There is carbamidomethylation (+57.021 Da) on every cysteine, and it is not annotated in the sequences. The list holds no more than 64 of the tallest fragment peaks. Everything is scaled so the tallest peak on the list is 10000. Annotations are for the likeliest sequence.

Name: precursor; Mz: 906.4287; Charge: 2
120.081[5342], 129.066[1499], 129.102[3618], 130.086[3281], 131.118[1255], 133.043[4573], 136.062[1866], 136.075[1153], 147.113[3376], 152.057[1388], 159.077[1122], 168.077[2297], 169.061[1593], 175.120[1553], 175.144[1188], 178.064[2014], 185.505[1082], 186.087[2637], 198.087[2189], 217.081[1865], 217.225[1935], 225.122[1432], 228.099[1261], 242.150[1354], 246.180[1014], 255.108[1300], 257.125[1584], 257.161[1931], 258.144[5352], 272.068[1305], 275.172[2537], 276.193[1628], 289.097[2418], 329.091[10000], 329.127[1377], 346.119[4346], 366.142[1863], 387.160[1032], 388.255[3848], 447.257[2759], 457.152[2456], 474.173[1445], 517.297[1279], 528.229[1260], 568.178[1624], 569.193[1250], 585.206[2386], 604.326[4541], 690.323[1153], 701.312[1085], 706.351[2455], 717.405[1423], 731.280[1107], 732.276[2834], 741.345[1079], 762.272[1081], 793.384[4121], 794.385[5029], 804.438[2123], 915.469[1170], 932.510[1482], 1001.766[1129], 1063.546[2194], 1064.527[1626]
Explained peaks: 147.113: y1 +K, 275.172: y2 +Q, 388.255: y3 +L, 517.297: y4 +E, 604.326: y5 +S, 717.405: y6 +L, 804.438: y7 +S, 932.510: y8 +Q, 1063.546: y9 +M, 186.087: b2 +QG, 346.119: b3 +C, 474.173: b4 +Q, 129.102: y1-H2O, 130.086: y1-NH3, 257.161: y2-H2O, 258.144: y2-NH3, 915.469: y8-NH3, 168.077: b2-H2O, 169.061: b2-NH3, 329.091: b3-NH3, 457.152: b4-NH3, 585.206: b5-NH3, 731.280: b6-H2O, 732.276: b6-NH3, 217.081: int. SE, 242.150: int. LQ, 257.125: int. QQ, 289.097: int. CQ, 120.081: immonium F, 133.043: immonium C(cam)
Top hit: QGCQQFMQSLSELQK
Estimated confidence: almost certain
Alternative assignments: none close
Modified residues: only the fixed ones; Calculated monoisotopic mass: 1810.8342 Da; Precursor mass error: +4.8 ppm; Intensity explained: 61%; Bond coverage: 12 of 14; Source protein: Peroxidase (PMI1836, B4EZS4); Order not shown by the fragments: Q1-G2, Q5-F6

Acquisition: Species listed for the study: Candida albicans and Proteus mirabilis HI4320. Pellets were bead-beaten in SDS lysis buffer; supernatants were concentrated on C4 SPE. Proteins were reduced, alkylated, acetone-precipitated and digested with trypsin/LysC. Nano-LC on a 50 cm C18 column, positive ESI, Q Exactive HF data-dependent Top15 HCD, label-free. Conditions of this sample: strain: HI4320; medium: KBM cell culture medium; treatment: none (unconditioned medium); time: 5 h. Proteins were digested with trypsin. The mass spectrometer was Q Exactive HF.